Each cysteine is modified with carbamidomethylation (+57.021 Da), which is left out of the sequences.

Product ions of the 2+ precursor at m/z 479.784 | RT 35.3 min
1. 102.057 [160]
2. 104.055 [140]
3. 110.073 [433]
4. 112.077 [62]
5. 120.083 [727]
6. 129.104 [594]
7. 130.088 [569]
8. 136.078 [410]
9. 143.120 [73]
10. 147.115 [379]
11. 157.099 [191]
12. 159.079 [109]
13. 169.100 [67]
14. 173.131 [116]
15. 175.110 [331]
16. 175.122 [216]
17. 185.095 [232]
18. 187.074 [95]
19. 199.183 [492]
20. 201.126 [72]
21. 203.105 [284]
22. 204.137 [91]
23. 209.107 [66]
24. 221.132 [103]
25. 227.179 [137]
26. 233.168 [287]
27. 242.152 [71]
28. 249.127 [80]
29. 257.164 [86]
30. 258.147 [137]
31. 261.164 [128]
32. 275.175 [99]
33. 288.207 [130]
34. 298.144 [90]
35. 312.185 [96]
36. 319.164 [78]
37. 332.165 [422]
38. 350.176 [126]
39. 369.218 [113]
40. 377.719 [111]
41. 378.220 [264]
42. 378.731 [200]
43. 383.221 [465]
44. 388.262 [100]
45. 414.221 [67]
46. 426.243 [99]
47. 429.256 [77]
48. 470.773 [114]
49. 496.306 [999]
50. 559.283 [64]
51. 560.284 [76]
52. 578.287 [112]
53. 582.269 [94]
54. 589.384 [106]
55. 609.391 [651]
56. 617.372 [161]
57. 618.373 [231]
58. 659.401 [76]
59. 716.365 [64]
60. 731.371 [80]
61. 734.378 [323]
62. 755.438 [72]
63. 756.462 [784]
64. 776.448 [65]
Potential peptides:
* TTFIIAHR 0.99
Modifications: none
Elemental formula: C44H71N13O11
Matched intensity: 55%
Bonds covered: 7 of 7
Explained peaks:
175.12 → y1+
312.19 → y2+
383.22 → y3+
496.31 → y4+
609.39 → y5+
756.46 → y6+
378.73 → y6++
429.26 → y7++
203.11 → b2+
350.18 → b3+
185.10 → b2-H2O+
332.17 → b3-H2O+
175.11 → a2+
470.77 → precursor-H2O++
199.18 → internal-II-CO
209.11 → internal-AH
221.13 → internal-TF-CO
227.18 → internal-II
233.17 → internal-FI-CO
249.13 → internal-TF
261.16 → internal-FI
110.07 → Imm-H
120.08 → Imm-F

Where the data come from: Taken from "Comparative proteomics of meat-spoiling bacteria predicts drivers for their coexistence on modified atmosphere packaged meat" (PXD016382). The sample: material: bacterial cells; medium: meat simulation medium; time: exponential growth phase. Digest: trypsin. Instrument used: Q Exactive HF-X. Fragmentation used: HCD.